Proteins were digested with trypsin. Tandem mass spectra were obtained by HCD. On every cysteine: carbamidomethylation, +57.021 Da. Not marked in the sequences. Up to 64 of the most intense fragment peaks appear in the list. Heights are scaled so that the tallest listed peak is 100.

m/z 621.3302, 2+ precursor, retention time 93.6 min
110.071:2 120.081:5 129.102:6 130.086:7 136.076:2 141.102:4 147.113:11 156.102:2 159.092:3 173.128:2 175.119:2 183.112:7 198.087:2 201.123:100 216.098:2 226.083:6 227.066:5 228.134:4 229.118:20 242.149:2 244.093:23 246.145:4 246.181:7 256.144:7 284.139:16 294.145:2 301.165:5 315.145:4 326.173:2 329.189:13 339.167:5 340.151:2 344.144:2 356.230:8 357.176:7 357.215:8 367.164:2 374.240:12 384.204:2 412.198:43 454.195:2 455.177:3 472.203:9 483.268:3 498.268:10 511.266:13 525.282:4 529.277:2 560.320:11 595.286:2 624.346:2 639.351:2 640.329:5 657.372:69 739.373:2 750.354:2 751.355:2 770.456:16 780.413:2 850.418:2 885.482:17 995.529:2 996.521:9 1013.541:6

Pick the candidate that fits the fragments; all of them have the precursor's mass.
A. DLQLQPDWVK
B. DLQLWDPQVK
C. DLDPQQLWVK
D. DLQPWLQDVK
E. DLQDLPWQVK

E
Matched b and y ions: 6 for A, 7 for B, 5 for C, 6 for D and 12 for E.

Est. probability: 99%
Matched peaks:
y1-H2O 129.102
y1-NH3 130.086
y1 147.113
Imm-W 159.092
a2 201.123
int(QD-CO) 216.098
int(QV) 228.134
b2 229.118
int(LQ) 242.149
int(QD) 244.093
y2 246.181
int(PW-CO) 256.144
int(PW) 284.139
int(WQ) 315.145
int(DLP) 326.173
y5^2 329.189
b3-H2O 339.167
b3-NH3 340.151
y3-H2O 356.230
b3 357.176
y3-NH3 357.215
y3 374.240
int(PWQ) 412.198
b4-H2O 454.195
b4-NH3 455.177
b4 472.203
y8-H2O^2 498.268
int(PWQV) 511.266
int(LPWQ) 525.282
y4 560.320
y5 657.372
y6 770.456
y7 885.482
y8-H2O 995.529
y8-NH3 996.521
y8 1013.541